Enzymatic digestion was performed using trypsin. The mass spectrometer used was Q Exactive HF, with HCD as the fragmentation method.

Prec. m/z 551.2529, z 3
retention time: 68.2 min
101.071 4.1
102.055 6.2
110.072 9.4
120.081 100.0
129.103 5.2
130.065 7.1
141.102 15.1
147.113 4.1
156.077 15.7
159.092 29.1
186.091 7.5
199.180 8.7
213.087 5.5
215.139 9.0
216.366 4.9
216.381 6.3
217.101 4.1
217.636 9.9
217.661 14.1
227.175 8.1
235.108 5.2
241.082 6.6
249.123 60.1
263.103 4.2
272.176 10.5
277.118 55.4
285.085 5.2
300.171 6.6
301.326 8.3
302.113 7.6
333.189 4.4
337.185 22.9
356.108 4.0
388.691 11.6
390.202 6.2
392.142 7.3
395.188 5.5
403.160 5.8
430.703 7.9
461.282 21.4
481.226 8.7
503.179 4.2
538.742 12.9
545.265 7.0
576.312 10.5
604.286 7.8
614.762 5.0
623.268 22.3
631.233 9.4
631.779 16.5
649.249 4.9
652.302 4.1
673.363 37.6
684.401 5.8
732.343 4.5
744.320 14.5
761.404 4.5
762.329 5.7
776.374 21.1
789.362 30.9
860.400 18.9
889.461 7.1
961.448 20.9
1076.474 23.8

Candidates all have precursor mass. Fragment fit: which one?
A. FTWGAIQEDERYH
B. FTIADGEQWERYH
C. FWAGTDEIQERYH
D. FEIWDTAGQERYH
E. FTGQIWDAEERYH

Pick D, FEIWDTAGQERYH.

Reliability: 99%
Assigned peaks:
m/z 120.081: imm(F)
m/z 249.123: a2
m/z 277.118: b2
m/z 789.362: y6
m/z 159.092: imm(W)
m/z 1076.474: y9
m/z 623.268: y10-NH3(2+)
m/z 961.448: y8
m/z 860.400: y7
m/z 631.779: y10(2+)
m/z 156.077: y1
m/z 538.742: y9(2+)
m/z 272.176: internal IW-CO
m/z 110.072: imm(H)
m/z 481.226: y8(2+)
m/z 430.703: y7(2+)
m/z 604.286: y4
m/z 302.113: internal WD
m/z 300.171: internal IW
m/z 390.202: b3
m/z 102.055: imm(E)
m/z 403.160: internal WDT
m/z 395.188: y6(2+)
m/z 732.343: y5
m/z 101.071: imm(Q)